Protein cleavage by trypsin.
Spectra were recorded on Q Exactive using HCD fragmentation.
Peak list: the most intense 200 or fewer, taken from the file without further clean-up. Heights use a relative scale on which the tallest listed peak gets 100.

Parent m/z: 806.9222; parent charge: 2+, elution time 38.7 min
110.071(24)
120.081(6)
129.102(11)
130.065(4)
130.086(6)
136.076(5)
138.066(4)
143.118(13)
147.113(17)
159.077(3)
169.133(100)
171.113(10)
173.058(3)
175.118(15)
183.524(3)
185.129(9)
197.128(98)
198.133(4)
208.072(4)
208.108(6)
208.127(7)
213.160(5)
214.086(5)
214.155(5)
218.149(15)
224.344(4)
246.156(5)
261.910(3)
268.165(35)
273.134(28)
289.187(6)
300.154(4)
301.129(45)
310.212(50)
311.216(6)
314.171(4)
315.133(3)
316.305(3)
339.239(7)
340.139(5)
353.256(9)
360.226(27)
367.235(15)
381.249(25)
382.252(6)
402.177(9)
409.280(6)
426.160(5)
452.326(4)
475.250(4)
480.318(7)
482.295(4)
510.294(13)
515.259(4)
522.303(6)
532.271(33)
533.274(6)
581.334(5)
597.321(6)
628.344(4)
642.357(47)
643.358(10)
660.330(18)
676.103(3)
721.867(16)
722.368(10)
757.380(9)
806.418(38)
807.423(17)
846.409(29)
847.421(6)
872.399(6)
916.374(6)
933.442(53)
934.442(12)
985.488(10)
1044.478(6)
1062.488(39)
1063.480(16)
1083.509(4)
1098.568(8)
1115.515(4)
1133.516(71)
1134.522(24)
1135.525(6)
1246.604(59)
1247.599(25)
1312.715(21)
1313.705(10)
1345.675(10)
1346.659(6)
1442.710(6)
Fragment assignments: 147.113 = y1 +K, 218.149 = y2 +A, 289.187 = y3 +A, 360.226 = y4 +A, 475.250 = y5 +D, 532.271 = y6 +G, 660.330 = y7 +Q, 846.409 = y8 +W, 933.442 = y9 +S, 1062.488 = y10 +E, 1133.516 = y11 +A, 1246.604 = y12 +L, 1345.675 = y13 +V, 721.867 = y14^2 +P, 757.380 = y15^2 +A, 171.113 = b2 +VA, 268.165 = b3 +P, 367.235 = b4 +V, 480.318 = b5 +L, 129.102 = y1-H2O, 130.086 = y1-NH3, 1044.478 = y10-H2O, 1115.515 = y11-H2O, 143.118 = a2, 339.239 = a4, 452.326 = a5, 169.133 = int(PV-CO), 185.129 = int(LA), 197.128 = int(PV), 213.160 = int(VL), 310.212 = int(PVL), 314.171 = int(LAE), 381.249 = int(APVL), 402.177 = int(SWQ), 510.294 = int(PVLAE), 597.321 = int(PVLAES), 198.133 = int(PV) 13C, 311.216 = int(PVL) 13C, 382.252 = int(APVL) 13C, 533.274 = y6 13C, 722.368 = y14^2 13C, 934.442 = y9 13C, 1134.522 = y11 13C, 1135.525 = y11 13C2, 1247.599 = y12 13C
First choice: VAPVLAESWQGDAAAK
Estimated confidence: high
Modified residues: none
Formula: C72H113N19O23
Theoretical neutral mass: 1611.8257 Da
Share of listed intensity explained: 67%
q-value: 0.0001